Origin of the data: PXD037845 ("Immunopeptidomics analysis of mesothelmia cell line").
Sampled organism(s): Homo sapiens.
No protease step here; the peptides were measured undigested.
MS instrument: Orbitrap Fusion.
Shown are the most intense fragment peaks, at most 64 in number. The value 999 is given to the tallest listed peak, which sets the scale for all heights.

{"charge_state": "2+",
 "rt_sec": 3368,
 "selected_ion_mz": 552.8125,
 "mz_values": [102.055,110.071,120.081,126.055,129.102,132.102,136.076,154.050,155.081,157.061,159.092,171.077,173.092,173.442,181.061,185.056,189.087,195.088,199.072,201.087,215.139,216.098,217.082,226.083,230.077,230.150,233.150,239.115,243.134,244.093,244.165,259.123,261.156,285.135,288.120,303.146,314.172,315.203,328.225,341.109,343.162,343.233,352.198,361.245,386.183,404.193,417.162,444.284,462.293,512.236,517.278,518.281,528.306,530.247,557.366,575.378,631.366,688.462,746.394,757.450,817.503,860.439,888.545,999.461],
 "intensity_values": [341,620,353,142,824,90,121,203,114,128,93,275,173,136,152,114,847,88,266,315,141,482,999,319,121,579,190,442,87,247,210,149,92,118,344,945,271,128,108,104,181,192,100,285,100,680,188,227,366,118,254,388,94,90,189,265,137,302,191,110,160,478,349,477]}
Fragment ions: 132.102 (y1), 233.150 (y2), 361.245 (y3), 462.293 (y4), 575.378 (y5), 688.462 (y6), 817.503 (y7), 888.545 (y8), 217.082 (b2), 288.120 (b3), 417.162 (b4), 530.247 (b5), 215.139 (y2-H2O), 343.233 (y3-H2O), 444.284 (y4-H2O), 557.366 (y5-H2O), 199.072 (b2-H2O), 512.236 (b5-H2O), 189.087 (a2), 314.172 (internal-AEL), 328.225 (internal-LLT), 102.055 (imm E)
Best candidate: SEAELLTKTL, probability 99%
Molecular formula: C48H85N11O18
Calculated mass: 1103.6074 Da
Error: +2.8 ppm
Explained intensity: 36%
Backbone bonds with an ion: 8 of 9